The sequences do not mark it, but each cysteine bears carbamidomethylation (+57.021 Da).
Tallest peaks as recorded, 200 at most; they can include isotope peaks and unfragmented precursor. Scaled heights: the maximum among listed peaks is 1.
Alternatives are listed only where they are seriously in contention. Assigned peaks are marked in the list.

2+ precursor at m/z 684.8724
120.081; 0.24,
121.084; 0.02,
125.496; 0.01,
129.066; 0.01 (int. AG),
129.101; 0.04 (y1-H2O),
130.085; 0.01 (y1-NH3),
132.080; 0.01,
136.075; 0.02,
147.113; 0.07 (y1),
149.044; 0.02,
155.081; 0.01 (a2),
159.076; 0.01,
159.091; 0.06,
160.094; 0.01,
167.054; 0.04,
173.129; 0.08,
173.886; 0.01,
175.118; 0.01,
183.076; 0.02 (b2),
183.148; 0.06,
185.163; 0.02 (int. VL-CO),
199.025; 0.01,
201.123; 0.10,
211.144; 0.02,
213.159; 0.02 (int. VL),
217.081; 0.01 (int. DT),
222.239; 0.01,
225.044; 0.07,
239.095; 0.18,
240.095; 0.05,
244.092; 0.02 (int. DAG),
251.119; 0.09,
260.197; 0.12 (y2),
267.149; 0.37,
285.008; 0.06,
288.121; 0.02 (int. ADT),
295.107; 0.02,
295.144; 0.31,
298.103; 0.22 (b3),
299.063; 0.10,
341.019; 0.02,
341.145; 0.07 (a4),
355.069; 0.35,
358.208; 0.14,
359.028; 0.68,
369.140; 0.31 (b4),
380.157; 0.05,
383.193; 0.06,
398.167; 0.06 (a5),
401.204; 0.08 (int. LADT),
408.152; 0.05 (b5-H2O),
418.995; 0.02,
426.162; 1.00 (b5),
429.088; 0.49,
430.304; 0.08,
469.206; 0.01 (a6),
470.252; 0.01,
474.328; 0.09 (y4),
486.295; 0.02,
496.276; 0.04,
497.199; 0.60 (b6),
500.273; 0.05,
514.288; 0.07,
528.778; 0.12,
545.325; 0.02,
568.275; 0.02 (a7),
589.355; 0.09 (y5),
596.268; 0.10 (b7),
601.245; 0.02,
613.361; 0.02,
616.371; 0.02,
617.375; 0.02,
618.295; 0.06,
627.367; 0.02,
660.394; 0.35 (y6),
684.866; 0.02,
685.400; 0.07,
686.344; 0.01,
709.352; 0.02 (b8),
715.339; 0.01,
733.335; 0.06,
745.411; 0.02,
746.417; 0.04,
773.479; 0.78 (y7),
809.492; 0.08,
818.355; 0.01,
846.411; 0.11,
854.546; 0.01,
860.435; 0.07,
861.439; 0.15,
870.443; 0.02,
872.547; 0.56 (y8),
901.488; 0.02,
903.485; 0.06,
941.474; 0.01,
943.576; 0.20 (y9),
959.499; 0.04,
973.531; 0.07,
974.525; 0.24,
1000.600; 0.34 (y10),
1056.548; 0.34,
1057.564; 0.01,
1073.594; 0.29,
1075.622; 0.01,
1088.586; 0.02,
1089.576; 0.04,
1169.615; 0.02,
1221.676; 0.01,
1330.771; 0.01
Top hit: [-17.0265]-QADAGAVLADTILK
Probability correct: 99%
Other candidates: none found
Modified residues: cyclisation to pyroglutamate on the N-terminus | Precursor error: +0.4 ppm | Bonds covered: 11 of 13 | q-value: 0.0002 | Protein: Probable hydroxyacid-oxoacid transhydrogenase, mitochondrial (LOC113496320, A0A7E5VSP0) | Species: Trichoplusia ni | Measured neutral mass: 1367.730 Da

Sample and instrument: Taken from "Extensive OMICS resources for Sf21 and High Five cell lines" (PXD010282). Organisms in this study: Spodoptera frugiperda and Trichoplusia ni. Experimental condition: strain: High Five; material: cells; extract: tryptic peptides, high pH reversed-phase prefractionated; method: MaxQuant Andromeda peak list, HCD FTMS. Proteolytic enzyme: trypsin. Where isotope peaks gave a fragment's charge, it was converted to its singly charged m/z.